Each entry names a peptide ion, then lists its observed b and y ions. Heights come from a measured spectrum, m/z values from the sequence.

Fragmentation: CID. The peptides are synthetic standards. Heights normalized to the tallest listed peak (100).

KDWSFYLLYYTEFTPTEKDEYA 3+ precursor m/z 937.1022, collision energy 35
470.732 <1> (b(7)++)
476.717 <1> (y(8)++)
497.188 <1> (y(4))
517.241 <1> (b(4))
527.240 <1> (y(9)++)
527.274 <1> (b(8)++)
600.775 <1> (y(10)++)
608.805 <1> (b(9)++)
625.283 <1> (y(5))
664.309 <1> (b(5))
665.296 <1> (y(11)++)
690.337 <1> (b(10)++)
740.861 <1> (b(11)++)
754.325 <1> (y(6))
797.351 <2> (y(13)++)
805.382 <3> (b(12)++)
827.372 <3> (b(6))
855.373 <1> (y(7))
878.883 <3> (y(14)++)
878.917 <3> (b(13)++)
940.456 <1> (b(7))
952.426 <7> (y(8))
991.967 <1> (y(16)++)
1028.491 <1> (b(16)++)
1053.474 <3> (y(9))
1053.540 <3> (b(8))
1093.012 <3> (b(17)++)
1157.059 <3> (b(18)++)
1200.542 <2> (y(10))
1214.573 <5> (b(19)++)
1216.604 <2> (b(9))
1279.094 <100> (b(20)++)
1329.584 <1> (y(11))
1360.626 <1> (b(21)++)
1379.667 <1> (b(10))
1430.632 <1> (y(12))
1480.715 <1> (b(11))
1593.696 <1> (y(13))
1609.757 <1> (b(12))
1756.759 <1> (y(14))
1756.826 <1> (b(13))

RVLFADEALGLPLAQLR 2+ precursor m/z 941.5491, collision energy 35
288.203 <1> (y(2))
369.261 <1> (b(3))
416.262 <1> (y(3))
487.299 <2> (y(4))
490.816 <1> (y(9)++)
508.282 <1> (b(9)++)
516.329 <1> (b(4))
526.335 <1> (y(10)++)
536.793 <1> (b(10)++)
587.366 <5> (b(5))
593.335 <1> (b(11)++)
600.383 <1> (y(5))
641.861 <1> (b(12)++)
648.370 <1> (y(12)++)
683.888 <1> (y(13)++)
697.436 <11> (y(6))
698.403 <3> (b(13)++)
702.393 <81> (b(6))
757.422 <1> (y(14)++)
797.951 <2> (b(15)++)
810.520 <7> (y(7))
813.964 <4> (y(15)++)
831.436 <12> (b(7))
854.493 <4> (b(16)++)
863.499 <1> (y(16)++)
867.541 <11> (y(8))
902.473 <5> (b(8))
980.625 <5> (y(9))
1015.557 <6> (b(9))
1051.662 <26> (y(10))
1072.579 <7> (b(10))
1180.705 <100> (y(11))
1185.663 <32> (b(11))
1282.715 <1> (b(12))
1295.732 <8> (y(12))
1366.769 <4> (y(13))
1395.799 <6> (b(13))
1466.837 <6> (b(14))
1513.837 <4> (y(14))
1594.895 <3> (b(15))
1626.921 <4> (y(15))
1707.979 <8> (b(16))
1725.990 <6> (y(16))

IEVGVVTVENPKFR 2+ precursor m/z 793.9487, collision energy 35
243.134 <4> (b(2))
322.187 <4> (y(2))
342.202 <4> (b(3))
399.224 <7> (b(4))
445.248 <1> (y(7)++)
450.282 <2> (y(3))
495.772 <5> (y(8)++)
498.292 <11> (b(5))
545.306 <9> (y(9)++)
547.335 <25> (y(4))
594.840 <5> (y(10)++)
597.361 <7> (b(6))
623.351 <24> (y(11)++)
633.359 <1> (b(12)++)
661.378 <46> (y(5))
672.885 <66> (y(12)++)
698.408 <5> (b(7))
737.407 <8> (y(13)++)
790.421 <1> (y(6))
797.477 <1> (b(8))
889.489 <35> (y(7))
926.519 <5> (b(9))
990.537 <100> (y(8))
1040.562 <3> (b(10))
1089.605 <85> (y(9))
1137.615 <1> (b(11))
1188.674 <6> (y(10))
1245.695 <14> (y(11))
1265.710 <1> (b(12))
1344.763 <6> (y(12))
1412.778 <4> (b(13))
1473.806 <1> (y(13))

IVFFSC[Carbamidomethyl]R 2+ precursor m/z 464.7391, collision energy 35
175.119 <2> (y(1))
213.160 <28> (b(2))
285.129 <1> (y(4)++)
335.150 <2> (y(2))
358.663 <11> (y(5)++)
360.228 <7> (b(3))
408.197 <3> (y(6)++)
422.182 <11> (y(3))
507.297 <3> (b(4))
569.250 <15> (y(4))
594.329 <1> (b(5))
716.318 <100> (y(5))
754.359 <1> (b(6))
815.387 <2> (y(6))